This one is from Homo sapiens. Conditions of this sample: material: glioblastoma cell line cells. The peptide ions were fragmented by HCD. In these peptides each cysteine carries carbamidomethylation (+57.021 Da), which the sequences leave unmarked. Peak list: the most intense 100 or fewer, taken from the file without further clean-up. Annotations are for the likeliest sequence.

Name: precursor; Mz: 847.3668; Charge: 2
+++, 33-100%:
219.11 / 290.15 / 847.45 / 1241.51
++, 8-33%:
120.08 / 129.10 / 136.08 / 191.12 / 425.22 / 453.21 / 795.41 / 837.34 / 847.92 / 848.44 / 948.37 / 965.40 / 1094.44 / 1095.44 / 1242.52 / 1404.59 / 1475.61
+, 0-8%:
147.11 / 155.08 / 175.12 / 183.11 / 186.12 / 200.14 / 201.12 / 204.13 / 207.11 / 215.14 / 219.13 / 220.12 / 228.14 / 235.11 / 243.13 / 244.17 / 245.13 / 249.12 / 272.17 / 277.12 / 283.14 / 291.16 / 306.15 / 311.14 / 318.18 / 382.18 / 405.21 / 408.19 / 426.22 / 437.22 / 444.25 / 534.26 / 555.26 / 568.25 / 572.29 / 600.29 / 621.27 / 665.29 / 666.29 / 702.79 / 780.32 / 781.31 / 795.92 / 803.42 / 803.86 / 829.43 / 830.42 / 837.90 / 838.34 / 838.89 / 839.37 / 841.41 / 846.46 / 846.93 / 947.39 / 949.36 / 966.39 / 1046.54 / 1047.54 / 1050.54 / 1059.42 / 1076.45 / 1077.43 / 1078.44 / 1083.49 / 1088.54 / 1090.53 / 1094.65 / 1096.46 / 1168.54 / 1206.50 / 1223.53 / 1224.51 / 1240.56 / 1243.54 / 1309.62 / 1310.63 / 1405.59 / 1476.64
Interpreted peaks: 120.08 is F immonium, 129.10 is y1-H2O, 136.08 is Y immonium, 147.11 is y1, 186.12 is y2-H2O, 191.12 is a2, 204.13 is y2, 207.11 is int AY-CO, 219.11 is b2, 220.12 is b2 iso1, 235.11 is int AY, 249.12 is int FQ[+0.9840]-CO, 277.12 is int FQ[+0.9840], 283.14 is int YF-CO, 290.15 is b3, 291.16 is b3 iso1, 306.15 is int AAY, 311.14 is int YF, 318.18 is y3, 382.18 is int AYF, 405.21 is y4, 425.22 is a4, 426.22 is a4 iso1, 453.21 is b4, 534.26 is y5, 572.29 is a5, 600.29 is b5, 621.27 is y11++, 665.29 is y6, 702.79 is y12++, 780.32 is y7, 837.34 is y8, 838.34 is y8 iso1, 839.37 is b7-H2O, 947.39 is y9-H2O, 948.37 is y9-NH3, 965.40 is y9, 966.39 is y9 iso1, 1094.44 is y10, 1095.44 is y10 iso1, 1241.51 is y11, 1242.52 is y11 iso1, 1404.59 is y12, 1405.59 is y12 iso1, 1475.61 is y13
Potential peptides:
- FAAYFQ[+0.9840]QGDMESNGK	99%
Elemental formula: C74H104N18O26S
Precursor error: +5.9 ppm
Explained intensity: 60%
Bond coverage: 13 of 14
Protein match: Glucose-6-phosphate isomerase (GPI, P06744)
Species: Homo sapiens
Order not shown by the fragments: F1-A2